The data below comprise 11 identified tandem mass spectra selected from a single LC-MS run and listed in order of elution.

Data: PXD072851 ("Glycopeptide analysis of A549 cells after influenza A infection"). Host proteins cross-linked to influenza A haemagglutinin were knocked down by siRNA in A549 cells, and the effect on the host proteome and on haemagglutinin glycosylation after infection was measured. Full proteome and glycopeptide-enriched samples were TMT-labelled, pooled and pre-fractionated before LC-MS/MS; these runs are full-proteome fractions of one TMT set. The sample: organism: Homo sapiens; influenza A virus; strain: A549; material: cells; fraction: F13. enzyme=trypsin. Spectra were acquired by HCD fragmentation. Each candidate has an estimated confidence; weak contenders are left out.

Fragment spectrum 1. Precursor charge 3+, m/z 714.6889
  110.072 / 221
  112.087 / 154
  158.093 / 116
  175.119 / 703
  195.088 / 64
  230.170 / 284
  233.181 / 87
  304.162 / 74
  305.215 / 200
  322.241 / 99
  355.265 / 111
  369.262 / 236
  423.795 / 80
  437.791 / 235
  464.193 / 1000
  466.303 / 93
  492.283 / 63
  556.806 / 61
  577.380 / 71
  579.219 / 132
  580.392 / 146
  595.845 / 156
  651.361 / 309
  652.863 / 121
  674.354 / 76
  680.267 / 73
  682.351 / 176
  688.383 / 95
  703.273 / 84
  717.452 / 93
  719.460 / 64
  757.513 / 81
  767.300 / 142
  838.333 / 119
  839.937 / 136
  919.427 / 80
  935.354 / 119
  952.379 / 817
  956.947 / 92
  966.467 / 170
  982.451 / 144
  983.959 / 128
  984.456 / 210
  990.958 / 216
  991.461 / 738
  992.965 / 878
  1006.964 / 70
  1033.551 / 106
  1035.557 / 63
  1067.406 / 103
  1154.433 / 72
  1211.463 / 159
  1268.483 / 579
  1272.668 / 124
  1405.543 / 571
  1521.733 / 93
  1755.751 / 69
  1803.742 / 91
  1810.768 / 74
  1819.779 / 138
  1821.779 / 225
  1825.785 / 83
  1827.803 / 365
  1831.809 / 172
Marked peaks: 175.119 y1, 304.162 y2, 464.193 y3, 579.219 y4, 680.267 y5, 767.300 y6, 838.333 y7, 952.379 y8, 1067.406 y9, 1154.433 y10, 1211.463 y11, 1268.483 y12, 1405.543 y13, 703.273 y13^2, 369.262 b1^2, 437.791 b2^2, 466.303 b3^2, 595.845 b6^2, 652.863 b7^2, 688.383 b8^2, 839.937 b11^2, 158.093 y1-17, 935.354 y8-17, 195.088 internal HG, 110.072 Imm-H, 112.087 Imm-R-17, 305.215 cleaved tag
Proposed sequence: [TMTpro]-K[TMTpro]HGGSDNASTDC[Carbamidomethyl]ER [0.99]

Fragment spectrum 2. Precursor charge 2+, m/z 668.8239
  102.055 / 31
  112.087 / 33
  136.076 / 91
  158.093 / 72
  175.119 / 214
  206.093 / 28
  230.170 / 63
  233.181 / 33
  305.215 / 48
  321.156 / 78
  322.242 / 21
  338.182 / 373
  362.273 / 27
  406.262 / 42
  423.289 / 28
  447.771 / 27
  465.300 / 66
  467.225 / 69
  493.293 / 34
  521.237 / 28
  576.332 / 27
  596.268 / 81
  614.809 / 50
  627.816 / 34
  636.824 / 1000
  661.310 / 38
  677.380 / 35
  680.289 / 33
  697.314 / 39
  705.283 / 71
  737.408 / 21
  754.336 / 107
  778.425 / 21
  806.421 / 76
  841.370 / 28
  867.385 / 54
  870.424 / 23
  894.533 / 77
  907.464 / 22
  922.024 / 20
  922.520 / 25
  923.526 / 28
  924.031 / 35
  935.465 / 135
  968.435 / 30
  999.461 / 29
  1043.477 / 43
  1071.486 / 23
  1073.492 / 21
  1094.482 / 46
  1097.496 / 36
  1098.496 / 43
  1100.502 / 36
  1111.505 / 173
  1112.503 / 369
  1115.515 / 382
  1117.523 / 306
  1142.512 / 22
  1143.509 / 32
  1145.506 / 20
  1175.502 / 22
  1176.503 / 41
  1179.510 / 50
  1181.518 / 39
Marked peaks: 175.119 y1, 338.182 y2, 467.225 y3, 596.268 y4, 697.314 y5, 406.262 b1, 493.293 b2, 870.424 b5, 999.461 b6, 158.093 y1-17, 321.156 y2-17, 680.289 y5-17, 867.385 y7-64, 576.332 b3-64, 677.380 b4-64, 806.421 b5-64, 935.465 b6-64, 465.300 a2, 636.824 prec-64^2, 102.055 Imm-E, 112.087 Imm-R-17, 136.076 Imm-Y, 305.215 cleaved tag
Proposed sequence: [TMTpro]-TSM[Oxidation]TEEYR [0.99]

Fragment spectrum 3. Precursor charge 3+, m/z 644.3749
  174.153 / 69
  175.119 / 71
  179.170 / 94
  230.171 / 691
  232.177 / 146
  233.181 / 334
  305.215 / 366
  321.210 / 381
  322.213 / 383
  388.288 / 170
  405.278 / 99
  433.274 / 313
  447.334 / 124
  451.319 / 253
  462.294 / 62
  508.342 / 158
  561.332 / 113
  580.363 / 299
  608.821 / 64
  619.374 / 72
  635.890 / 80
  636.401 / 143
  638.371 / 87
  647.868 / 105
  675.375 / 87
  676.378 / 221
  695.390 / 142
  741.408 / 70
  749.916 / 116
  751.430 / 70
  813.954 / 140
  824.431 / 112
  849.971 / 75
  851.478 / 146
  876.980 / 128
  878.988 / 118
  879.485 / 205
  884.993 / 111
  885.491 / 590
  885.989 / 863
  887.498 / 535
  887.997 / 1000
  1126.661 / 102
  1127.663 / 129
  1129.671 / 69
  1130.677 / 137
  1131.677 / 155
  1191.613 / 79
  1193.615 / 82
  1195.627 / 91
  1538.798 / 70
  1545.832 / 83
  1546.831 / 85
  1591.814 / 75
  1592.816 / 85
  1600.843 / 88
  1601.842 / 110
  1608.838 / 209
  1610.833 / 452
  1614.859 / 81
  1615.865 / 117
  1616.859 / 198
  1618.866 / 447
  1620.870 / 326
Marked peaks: 451.319 y1, 580.363 y2, 695.390 y3, 824.431 y4, 749.916 y7^2, 433.274 b1, 561.332 b2, 675.375 b3, 676.378 b6^2, 741.408 y7-17^2, 405.278 a1, 638.371 prec-18^3, 305.215 cleaved tag
Proposed sequence: [TMTpro]-QQNK[TMTpro]EDEK[TMTpro] [0.99]

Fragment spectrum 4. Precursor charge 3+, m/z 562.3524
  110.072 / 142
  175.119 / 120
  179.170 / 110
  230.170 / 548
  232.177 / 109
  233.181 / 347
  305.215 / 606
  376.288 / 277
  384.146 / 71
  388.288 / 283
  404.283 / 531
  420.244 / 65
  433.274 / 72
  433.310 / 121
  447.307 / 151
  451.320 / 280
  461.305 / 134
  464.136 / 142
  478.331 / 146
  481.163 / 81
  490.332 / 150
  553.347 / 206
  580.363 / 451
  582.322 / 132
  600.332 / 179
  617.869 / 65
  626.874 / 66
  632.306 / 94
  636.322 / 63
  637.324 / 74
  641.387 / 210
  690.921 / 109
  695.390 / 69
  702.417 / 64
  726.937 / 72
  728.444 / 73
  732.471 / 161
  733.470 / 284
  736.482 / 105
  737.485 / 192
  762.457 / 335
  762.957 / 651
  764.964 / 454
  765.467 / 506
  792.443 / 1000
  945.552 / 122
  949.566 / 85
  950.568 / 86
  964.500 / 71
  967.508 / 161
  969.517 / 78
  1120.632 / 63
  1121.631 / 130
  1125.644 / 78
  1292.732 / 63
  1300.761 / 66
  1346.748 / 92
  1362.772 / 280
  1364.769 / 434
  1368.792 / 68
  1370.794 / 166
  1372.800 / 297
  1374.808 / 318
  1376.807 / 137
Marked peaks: 451.320 y1, 580.363 y2, 695.390 y3, 792.443 y4, 641.387 y6^2, 404.283 b1, 461.305 b2, 447.307 b3^2, 553.347 b5^2, 617.869 b6^2, 376.288 a1, 433.310 a2, 305.215 cleaved tag
Proposed sequence: [TMTpro]-VGK[TMTpro]PDEK[TMTpro] [0.99]

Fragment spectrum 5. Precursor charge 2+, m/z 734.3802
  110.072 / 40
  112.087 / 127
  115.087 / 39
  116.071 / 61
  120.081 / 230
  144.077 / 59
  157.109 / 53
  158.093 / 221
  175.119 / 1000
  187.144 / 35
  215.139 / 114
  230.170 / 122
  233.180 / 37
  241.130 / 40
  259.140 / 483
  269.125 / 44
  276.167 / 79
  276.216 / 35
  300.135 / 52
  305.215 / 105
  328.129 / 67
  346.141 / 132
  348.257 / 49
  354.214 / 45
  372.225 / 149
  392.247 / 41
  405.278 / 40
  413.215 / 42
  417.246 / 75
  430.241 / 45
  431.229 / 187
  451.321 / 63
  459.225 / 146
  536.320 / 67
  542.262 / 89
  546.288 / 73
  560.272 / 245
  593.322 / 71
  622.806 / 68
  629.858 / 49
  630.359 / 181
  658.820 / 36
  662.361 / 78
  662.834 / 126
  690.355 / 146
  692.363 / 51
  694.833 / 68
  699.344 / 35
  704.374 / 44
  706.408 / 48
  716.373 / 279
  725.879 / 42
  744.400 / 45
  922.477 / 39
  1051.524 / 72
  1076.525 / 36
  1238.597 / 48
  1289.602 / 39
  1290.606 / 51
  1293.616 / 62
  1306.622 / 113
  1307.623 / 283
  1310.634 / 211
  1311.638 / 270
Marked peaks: 175.119 y1, 417.246 y3, 546.288 y4, 1076.525 y9, 392.247 b1, 593.322 b3, 706.408 b4, 922.477 b6, 1051.524 b7, 157.109 y1-18, 158.093 y1-17, 112.087 Imm-R-17, 305.215 cleaved tag
Proposed sequence: [TMTpro]-SNSISEELER [0.90]

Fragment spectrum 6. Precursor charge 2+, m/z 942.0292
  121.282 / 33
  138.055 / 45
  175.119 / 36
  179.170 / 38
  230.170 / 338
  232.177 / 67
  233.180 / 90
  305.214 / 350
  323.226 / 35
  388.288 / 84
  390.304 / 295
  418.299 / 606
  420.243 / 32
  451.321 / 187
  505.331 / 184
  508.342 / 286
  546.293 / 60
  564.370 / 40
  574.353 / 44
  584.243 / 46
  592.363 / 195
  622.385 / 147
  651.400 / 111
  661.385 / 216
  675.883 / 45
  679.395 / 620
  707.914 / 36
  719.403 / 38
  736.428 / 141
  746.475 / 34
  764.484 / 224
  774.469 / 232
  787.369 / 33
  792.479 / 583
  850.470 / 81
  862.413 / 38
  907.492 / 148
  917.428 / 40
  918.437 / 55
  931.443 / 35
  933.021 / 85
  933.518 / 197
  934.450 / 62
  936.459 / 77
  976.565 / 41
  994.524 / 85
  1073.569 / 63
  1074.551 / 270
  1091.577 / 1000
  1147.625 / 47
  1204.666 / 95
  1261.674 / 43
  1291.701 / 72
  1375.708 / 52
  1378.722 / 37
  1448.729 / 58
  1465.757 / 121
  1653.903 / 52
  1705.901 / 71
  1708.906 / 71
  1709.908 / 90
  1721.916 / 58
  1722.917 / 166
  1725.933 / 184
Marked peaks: 451.321 y1, 508.342 y2, 622.385 y3, 736.428 y4, 850.470 y5, 907.492 y6, 994.524 y7, 1091.577 y8, 546.293 y8^2, 1204.666 y9, 1291.701 y10, 1378.722 y11, 1465.757 y12, 418.299 b1, 505.331 b2, 592.363 b3, 679.395 b4, 792.479 b5, 976.565 b7, 1147.625 b9, 1261.674 b10, 1375.708 b11, 719.403 y4-17, 1073.569 y8-18, 1074.551 y8-17, 1448.729 y12-17, 574.353 b3-18, 661.385 b4-18, 774.469 b5-18, 390.304 a1, 564.370 a3, 651.400 a4, 764.484 a5, 933.021 prec-18^2, 933.518 prec-17^2, 584.243 internal PSGNNN, 305.214 cleaved tag
Proposed sequence: [TMTpro]-ISSSLPSGNNNGK[TMTpro] [0.99]

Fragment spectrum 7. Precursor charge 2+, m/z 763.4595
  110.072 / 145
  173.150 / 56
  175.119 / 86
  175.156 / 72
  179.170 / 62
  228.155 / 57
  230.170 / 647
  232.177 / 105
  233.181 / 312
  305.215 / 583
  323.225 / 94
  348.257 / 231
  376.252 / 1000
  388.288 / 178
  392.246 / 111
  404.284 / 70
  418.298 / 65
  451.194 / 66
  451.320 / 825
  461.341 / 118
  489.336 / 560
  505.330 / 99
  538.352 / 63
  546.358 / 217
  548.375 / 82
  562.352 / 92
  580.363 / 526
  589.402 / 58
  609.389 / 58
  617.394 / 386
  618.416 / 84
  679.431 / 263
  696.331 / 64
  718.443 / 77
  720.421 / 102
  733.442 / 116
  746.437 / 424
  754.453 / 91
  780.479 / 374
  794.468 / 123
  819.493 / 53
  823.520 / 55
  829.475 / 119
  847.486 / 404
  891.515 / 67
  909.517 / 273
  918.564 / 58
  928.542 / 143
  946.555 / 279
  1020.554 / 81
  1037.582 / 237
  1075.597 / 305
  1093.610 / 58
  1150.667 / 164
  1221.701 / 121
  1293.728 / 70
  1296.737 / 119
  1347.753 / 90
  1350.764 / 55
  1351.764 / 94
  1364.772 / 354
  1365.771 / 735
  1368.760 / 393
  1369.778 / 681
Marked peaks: 451.320 y1, 580.363 y2, 679.431 y3, 780.479 y4, 909.517 y5, 1037.582 y6, 1150.667 y7, 376.252 b1, 489.336 b2, 617.394 b3, 746.437 b4, 847.486 b5, 946.555 b6, 1075.597 b7, 562.352 y2-18, 891.515 y5-18, 1020.554 y6-17, 829.475 b5-18, 928.542 b6-18, 348.257 a1, 461.341 a2, 589.402 a3, 718.443 a4, 819.493 a5, 918.564 a6, 754.453 prec-18^2, 305.215 cleaved tag
Proposed sequence: [TMTpro]-AIQETVEK[TMTpro] [0.99]

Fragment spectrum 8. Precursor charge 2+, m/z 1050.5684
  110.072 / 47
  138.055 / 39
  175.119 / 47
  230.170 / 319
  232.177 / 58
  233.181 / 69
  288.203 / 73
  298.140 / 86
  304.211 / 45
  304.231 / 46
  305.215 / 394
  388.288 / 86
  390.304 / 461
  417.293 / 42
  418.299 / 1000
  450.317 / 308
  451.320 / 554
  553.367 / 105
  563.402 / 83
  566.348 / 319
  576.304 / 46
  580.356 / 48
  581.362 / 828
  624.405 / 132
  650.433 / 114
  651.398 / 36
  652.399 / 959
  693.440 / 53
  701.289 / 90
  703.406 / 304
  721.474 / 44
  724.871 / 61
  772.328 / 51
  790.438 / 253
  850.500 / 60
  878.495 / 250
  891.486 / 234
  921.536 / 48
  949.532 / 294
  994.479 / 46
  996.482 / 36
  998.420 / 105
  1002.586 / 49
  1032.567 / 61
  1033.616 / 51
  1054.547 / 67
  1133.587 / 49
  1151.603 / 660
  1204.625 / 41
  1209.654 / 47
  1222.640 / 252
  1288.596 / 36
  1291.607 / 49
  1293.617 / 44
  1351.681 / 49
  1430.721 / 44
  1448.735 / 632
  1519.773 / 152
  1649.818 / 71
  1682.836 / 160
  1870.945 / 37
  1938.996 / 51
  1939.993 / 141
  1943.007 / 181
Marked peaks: 451.320 y1, 566.348 y2, 703.406 y3, 790.438 y4, 891.486 y5, 1054.547 y6, 1151.603 y7, 576.304 y7^2, 1222.640 y8, 1351.681 y9, 1448.735 y10, 724.871 y10^2, 1519.773 y11, 1682.836 y12, 418.299 b1, 581.362 b2, 652.399 b3, 878.495 b5, 949.532 b6, 1209.654 b8, 1649.818 b12, 1133.587 y7-18, 1204.625 y8-18, 1430.721 y10-18, 390.304 a1, 553.367 a2, 624.405 a3, 850.500 a5, 921.536 a6, 298.140 internal APE, 701.289 internal PYTSHD, 110.072 Imm-H, 305.215 cleaved tag
Proposed sequence: [TMTpro]-IYAPEAPYTSHDK[TMTpro] [0.99]

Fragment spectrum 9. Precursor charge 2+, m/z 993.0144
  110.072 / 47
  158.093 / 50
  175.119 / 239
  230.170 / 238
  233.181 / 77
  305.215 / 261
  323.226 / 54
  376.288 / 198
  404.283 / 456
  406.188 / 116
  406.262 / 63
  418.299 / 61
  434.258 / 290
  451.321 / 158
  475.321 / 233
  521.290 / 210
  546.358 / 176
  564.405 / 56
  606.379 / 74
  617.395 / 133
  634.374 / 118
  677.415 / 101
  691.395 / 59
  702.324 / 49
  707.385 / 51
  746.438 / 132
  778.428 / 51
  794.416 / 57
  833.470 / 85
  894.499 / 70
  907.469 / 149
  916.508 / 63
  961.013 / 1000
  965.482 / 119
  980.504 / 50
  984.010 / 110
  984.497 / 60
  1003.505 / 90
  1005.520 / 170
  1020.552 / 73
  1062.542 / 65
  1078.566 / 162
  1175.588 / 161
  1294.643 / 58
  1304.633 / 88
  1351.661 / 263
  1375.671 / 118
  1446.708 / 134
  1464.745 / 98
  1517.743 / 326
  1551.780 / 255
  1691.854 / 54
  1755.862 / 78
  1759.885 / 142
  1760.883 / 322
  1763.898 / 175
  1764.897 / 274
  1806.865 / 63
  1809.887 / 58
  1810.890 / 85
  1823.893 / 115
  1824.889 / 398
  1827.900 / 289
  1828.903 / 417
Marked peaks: 175.119 y1, 707.385 y6, 794.416 y7, 965.482 y9, 1078.566 y10, 1294.643 y12, 1351.661 y13, 1464.745 y14, 1551.780 y15, 434.258 b1, 521.290 b2, 634.374 b3, 691.395 b4, 778.428 b5, 907.469 b6, 1020.552 b7, 158.093 y1-17, 406.262 a1, 606.379 a3, 984.010 prec-18^2, 984.497 prec-17^2, 305.215 cleaved tag
Proposed sequence: [TMTpro]-ESIGSELGNSFASNIR [0.99]

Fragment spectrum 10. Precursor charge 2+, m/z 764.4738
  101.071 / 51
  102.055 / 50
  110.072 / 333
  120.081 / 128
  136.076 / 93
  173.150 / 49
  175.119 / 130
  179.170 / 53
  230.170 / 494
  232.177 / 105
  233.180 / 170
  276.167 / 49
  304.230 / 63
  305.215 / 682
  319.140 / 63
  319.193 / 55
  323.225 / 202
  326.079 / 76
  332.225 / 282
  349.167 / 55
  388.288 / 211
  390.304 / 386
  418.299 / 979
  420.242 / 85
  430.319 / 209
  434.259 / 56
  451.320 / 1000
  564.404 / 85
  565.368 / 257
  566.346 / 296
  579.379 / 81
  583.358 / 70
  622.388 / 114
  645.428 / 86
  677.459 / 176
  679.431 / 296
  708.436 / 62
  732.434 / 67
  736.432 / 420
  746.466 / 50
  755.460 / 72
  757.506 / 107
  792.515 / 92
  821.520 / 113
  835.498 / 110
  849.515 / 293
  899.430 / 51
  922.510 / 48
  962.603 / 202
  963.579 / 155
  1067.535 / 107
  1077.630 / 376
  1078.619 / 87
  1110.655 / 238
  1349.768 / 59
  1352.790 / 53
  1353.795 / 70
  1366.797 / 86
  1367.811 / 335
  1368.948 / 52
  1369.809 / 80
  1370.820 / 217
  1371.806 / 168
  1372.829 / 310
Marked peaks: 451.320 y1, 566.346 y2, 679.431 y3, 792.515 y4, 963.579 y6, 1110.655 y7, 418.299 b1, 565.368 b2, 622.388 b3, 736.432 b4, 849.515 b5, 962.603 b6, 1077.630 b7, 390.304 a1, 708.436 a4, 821.520 a5, 319.140 internal FGN, 120.081 Imm-F, 305.215 cleaved tag
Proposed sequence: [TMTpro]-LFGNILDK[TMTpro] [0.99]

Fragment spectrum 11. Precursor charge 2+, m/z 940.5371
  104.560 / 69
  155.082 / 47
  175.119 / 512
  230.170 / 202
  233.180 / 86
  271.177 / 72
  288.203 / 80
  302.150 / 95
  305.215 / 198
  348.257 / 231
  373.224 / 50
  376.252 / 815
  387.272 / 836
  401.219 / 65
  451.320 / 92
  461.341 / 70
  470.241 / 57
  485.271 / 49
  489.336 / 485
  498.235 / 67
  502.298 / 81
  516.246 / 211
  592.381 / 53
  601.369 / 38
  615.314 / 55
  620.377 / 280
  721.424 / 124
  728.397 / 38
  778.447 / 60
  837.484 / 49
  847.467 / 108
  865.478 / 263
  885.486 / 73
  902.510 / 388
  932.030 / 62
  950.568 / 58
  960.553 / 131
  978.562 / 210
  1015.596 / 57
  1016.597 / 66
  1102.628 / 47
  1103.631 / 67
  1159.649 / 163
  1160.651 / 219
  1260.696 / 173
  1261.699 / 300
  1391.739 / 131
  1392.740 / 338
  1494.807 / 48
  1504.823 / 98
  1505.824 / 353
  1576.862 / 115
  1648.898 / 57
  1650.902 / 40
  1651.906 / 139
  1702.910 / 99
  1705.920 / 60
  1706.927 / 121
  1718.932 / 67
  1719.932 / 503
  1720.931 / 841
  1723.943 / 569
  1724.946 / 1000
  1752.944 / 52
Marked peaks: 175.119 y1, 288.203 y2, 387.272 y3, 502.298 y4, 601.369 y5, 902.510 y8, 1015.596 y9, 1102.628 y10, 1159.649 y11, 1260.696 y12, 1391.739 y13, 1504.823 y14, 376.252 b1, 489.336 b2, 620.377 b3, 721.424 b4, 778.447 b5, 865.478 b6, 978.562 b7, 271.177 y2-17, 485.271 y4-17, 885.486 y8-17, 847.467 b6-18, 960.553 b7-18, 1261.699 b10-18, 348.257 a1, 461.341 a2, 592.381 a3, 837.484 a6, 950.568 a7, 932.030 prec-17^2, 155.082 internal PG, 302.150 internal PGF, 401.219 internal PGFV, 516.246 internal PGFVD, 615.314 internal PGFVDV, 305.215 cleaved tag, 1016.597 y9 M+1, 1160.651 y11 M+1
Proposed sequence: [TMTpro]-ALMTGSLPGFVDVIR [0.99]